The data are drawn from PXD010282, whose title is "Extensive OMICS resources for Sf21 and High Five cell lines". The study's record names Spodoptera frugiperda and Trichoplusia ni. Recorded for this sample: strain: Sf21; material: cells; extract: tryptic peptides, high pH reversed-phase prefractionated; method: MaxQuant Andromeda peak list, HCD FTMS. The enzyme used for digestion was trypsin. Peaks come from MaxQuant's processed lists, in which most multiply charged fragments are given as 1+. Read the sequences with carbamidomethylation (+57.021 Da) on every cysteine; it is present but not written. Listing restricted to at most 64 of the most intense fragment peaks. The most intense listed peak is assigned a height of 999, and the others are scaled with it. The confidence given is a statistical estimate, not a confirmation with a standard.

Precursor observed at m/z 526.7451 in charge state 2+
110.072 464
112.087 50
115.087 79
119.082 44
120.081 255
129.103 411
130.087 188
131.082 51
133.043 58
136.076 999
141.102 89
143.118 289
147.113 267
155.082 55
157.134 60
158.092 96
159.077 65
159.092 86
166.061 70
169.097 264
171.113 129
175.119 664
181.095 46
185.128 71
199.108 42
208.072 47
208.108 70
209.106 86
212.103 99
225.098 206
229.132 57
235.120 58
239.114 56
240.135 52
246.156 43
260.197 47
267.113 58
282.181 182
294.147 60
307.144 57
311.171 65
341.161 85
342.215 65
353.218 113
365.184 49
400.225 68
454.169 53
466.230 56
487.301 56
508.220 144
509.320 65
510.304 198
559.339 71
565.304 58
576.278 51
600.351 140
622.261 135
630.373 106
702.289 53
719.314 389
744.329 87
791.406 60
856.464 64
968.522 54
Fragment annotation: 129.103 y1-18; 130.087 y1-17; 133.043 immonium C(cam); 136.076 immonium Y; 143.118 a2; 147.113 y1; 171.113 b2; 307.144 y2; 508.220 y5; 622.261 y6; 702.289 y7-17; 719.314 y7
Proposed sequence: GLYPNGGSCK
Confidence in the match: 99%
Alternative assignments: none
Modifications: only the fixed ones; Calculated monoisotopic mass: 1051.4757 Da; Share of listed intensity explained: 37%; Cleavages seen: 6 of 9; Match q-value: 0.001; Observed mass: 1051.476 Da